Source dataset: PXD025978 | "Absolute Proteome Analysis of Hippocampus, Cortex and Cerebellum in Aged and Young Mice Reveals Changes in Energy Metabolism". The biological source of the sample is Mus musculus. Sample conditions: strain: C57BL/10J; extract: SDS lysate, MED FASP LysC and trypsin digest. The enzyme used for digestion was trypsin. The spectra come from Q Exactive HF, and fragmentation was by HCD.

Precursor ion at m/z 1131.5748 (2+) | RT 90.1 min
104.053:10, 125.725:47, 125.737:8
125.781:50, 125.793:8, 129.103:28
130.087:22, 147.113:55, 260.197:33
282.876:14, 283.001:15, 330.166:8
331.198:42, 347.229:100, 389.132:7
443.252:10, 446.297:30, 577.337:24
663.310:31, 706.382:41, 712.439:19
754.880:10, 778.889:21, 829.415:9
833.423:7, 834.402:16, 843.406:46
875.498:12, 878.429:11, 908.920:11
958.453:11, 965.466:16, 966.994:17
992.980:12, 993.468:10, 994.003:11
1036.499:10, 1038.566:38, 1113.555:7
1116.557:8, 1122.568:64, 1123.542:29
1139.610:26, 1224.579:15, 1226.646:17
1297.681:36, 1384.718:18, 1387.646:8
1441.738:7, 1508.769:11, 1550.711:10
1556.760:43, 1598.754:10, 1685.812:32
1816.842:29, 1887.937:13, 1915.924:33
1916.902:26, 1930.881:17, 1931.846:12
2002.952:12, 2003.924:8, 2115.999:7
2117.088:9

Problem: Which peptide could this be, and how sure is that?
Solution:
1) LSELLRYYTSASGDEMVSLK, probability 99%

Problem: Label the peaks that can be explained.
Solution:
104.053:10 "imm(M)", 125.725:47 "?", 125.737:8 "?"
125.781:50 "?", 125.793:8 "?", 129.103:28 "y1-H2O"
130.087:22 "y1-NH3", 147.113:55 "y1", 260.197:33 "y2"
282.876:14 "?", 283.001:15 "?", 330.166:8 "b3"
331.198:42 "?", 347.229:100 "y3", 389.132:7 "internal SGDE"
443.252:10 "b4", 446.297:30 "y4", 577.337:24 "y5"
663.310:31 "?", 706.382:41 "y6", 712.439:19 "b6"
754.880:10 "?", 778.889:21 "b14^2+", 829.415:9 "?"
833.423:7 "?", 834.402:16 "b15-H2O^2+", 843.406:46 "b15^2+"
875.498:12 "b7", 878.429:11 "y8", 908.920:11 "b16^2+"
958.453:11 "b17^2+", 965.466:16 "y9", 966.994:17 "y17^2+"
992.980:12 "b18-H2O^2+", 993.468:10 "b18-NH3^2+", 994.003:11 "?"
1036.499:10 "y10", 1038.566:38 "b8", 1113.555:7 "?"
1116.557:8 "?", 1122.568:64 "precursor-H2O^2+", 1123.542:29 "y11"
1139.610:26 "b9", 1224.579:15 "y12", 1226.646:17 "b10"
1297.681:36 "b11", 1384.718:18 "b12", 1387.646:8 "y13"
1441.738:7 "b13", 1508.769:11 "?", 1550.711:10 "y14"
1556.760:43 "b14", 1598.754:10 "?", 1685.812:32 "b15"
1816.842:29 "b16", 1887.937:13 "?", 1915.924:33 "b17"
1916.902:26 "?", 1930.881:17 "?", 1931.846:12 "?"
2002.952:12 "b18", 2003.924:8 "?", 2115.999:7 "?"
2117.088:9 "?"

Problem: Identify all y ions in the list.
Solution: y1, y2, y3, y4, y5, y6, y8, y9, y10, y11, y12, y13, y14 and y17.

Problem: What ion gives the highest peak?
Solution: For m/z 347.229, the assignment is y3: the last 3 residues (SLK), charge 1+.